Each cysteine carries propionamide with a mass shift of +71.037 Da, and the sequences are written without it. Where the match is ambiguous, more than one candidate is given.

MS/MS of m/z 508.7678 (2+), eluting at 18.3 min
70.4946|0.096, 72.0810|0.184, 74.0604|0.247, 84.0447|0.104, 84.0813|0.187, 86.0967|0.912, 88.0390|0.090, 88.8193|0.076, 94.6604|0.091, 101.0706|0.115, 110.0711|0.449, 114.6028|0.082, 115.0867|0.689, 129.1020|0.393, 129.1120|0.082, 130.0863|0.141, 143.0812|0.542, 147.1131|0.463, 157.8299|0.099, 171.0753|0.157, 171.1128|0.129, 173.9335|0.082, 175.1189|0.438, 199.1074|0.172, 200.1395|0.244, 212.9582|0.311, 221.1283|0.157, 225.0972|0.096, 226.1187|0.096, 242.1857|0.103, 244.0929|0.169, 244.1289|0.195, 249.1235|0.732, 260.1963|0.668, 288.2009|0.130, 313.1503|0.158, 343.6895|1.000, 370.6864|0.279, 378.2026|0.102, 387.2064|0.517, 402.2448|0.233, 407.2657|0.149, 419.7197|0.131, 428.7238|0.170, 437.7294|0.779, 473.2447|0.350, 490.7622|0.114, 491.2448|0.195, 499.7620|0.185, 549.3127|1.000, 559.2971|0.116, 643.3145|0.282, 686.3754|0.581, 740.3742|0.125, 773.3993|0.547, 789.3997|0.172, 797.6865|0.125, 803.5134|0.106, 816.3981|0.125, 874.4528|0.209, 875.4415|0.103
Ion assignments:
ion	m/z
y1	175.1189
y2	288.2009
y3	402.2448
y4	549.3127
y5	686.3754
y5 2+	343.6895
y6	773.3993
y6 2+	387.2064
y7	874.4528
y7 2+	437.7294
y8 2+	473.2447
b2	143.0812
b3	244.1289
y6-H2O 2+	378.2026
y7-H2O 2+	428.7238
b3-H2O	226.1187
b4-H2O	313.1503
a2	115.0867
prec-H2O 2+	499.7620
int(SH)	225.0972
Imm-T	74.0604
Imm-L/I	86.0967
Imm-H	110.0711
Imm-R	129.1120
Candidates:
  AATSHFNIR (confidence 99%)
PTMs: none | Chemical formula: C44H69N15O13 | Calculated mass: 1015.5199 Da | Mass error: +1.1 ppm | Explained intensity: 58% | Backbone bonds with an ion: 8 of 8 | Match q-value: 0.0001 | Source protein: N-acetylgalactosamine kinase (GALK2, A0AAA9SZH8) | Residues: 268-276 | Species: Bos taurus | Stretches of unproven order: none

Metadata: This sample is of Bos taurus origin. The sample: strain: German Holstein; material: kidney cortex and medulla; medium: total mixed ration, 15% crude protein. Proteolysis: trypsin. What were the spectra measured on? Q Exactive HF.